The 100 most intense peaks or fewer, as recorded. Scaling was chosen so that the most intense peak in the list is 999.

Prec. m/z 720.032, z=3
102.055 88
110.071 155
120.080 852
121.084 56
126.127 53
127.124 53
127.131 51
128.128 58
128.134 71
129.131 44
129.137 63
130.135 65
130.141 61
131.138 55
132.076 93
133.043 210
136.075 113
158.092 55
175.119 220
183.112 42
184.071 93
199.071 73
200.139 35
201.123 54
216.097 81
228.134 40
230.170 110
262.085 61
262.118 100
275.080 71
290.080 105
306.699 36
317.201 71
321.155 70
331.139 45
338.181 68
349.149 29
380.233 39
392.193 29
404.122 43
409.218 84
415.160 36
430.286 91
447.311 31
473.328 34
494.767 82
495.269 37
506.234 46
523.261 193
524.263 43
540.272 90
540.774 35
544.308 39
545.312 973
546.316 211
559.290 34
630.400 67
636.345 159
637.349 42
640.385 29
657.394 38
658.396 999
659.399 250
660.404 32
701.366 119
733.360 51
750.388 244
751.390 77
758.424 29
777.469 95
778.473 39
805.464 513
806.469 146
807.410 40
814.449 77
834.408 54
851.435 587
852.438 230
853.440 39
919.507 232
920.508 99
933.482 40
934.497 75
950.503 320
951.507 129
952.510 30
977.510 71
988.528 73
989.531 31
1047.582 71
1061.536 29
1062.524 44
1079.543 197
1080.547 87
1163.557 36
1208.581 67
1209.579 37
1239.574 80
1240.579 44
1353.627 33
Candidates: {"(+229.16)-SLDLFNC(+57.02)EVTNLNAYR": "confident"}
Modified residues: a TMT 6/10/11-plex tag on the N-terminus and carbamidomethylation on C7 | Chemical formula: C91[13C]4H149N24[15N]O30S | Calculated mass: 2157.0727 Da | Bonds covered: 15 of 15 | Protein match: Acidic leucine-rich nuclear phosphoprotein 32 family member A (Anp32a, P49911) | Protein positions: 117-132
Fragment ions: [(102.06, "imm E"), (120.08, "imm F"), (121.08, "imm F isotope"), (126.13, "reporter ion"), (127.12, "reporter ion"), (127.13, "reporter ion"), (128.13, "reporter ion"), (128.13, "reporter ion"), (129.13, "reporter ion"), (129.14, "reporter ion"), (130.14, "reporter ion"), (130.14, "reporter ion"), (131.14, "reporter ion"), (133.04, "imm C(cam)"), (136.08, "imm Y"), (158.09, "y1-17"), (175.12, "y1"), (183.11, "int VT-18"), (200.14, "int NL-28"), (201.12, "int VT"), (216.10, "int TN"), (228.13, "int NL"), (230.17, "intact tag"), (262.09, "int C(+57.02)E-28"), (262.12, "int FN"), (275.08, "int NC(+57.02)"), (290.08, "int C(+57.02)E"), (317.20, "b1"), (321.16, "y2-17"), (338.18, "y2"), (349.15, "int NAY"), (392.19, "y3-17"), (404.12, "int NC(+57.02)E"), (409.22, "y3"), (430.29, "b2"), (506.23, "y4-17"), (523.26, "y4"), (524.26, "y4 isotope"), (540.27, "y9^2+"), (540.77, "y9^2+ isotope"), (545.31, "b3"), (546.32, "b3 isotope"), (630.40, "a4"), (636.35, "y5"), (637.35, "y5 isotope"), (640.39, "b4-18"), (658.40, "b4"), (659.40, "b4 isotope"), (660.40, "b4 2nd isotope"), (733.36, "y6-17"), (750.39, "y6"), (751.39, "y6 isotope"), (777.47, "a5"), (778.47, "a5 isotope"), (805.46, "b5"), (806.47, "b5 isotope"), (834.41, "y7-17"), (851.44, "y7"), (852.44, "y7 isotope"), (853.44, "y7 2nd isotope"), (919.51, "b6"), (920.51, "b6 isotope"), (933.48, "y8-17"), (950.50, "y8"), (951.51, "y8 isotope"), (952.51, "y8 2nd isotope"), (1061.54, "b7-18"), (1079.54, "b7"), (1080.55, "b7 isotope"), (1208.58, "b8"), (1209.58, "b8 isotope"), (1239.57, "y10"), (1240.58, "y10 isotope"), (1353.63, "y11")]

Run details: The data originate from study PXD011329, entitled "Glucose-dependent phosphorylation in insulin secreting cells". In terms of species, the sample is from Rattus norvegicus. Experimental condition: strain: INS-1E; material: cell lysate; medium: Krebs-Ringer bicarbonate HEPES buffer; extract: TiO2 phosphopeptide-enriched; multiplexed conditions: high glucose 16.7 mM and low glucose 2.5 mM at 5, 30 and 60 min. Peptides were generated by digestion with trypsin. The data come from LTQ Orbitrap Elite.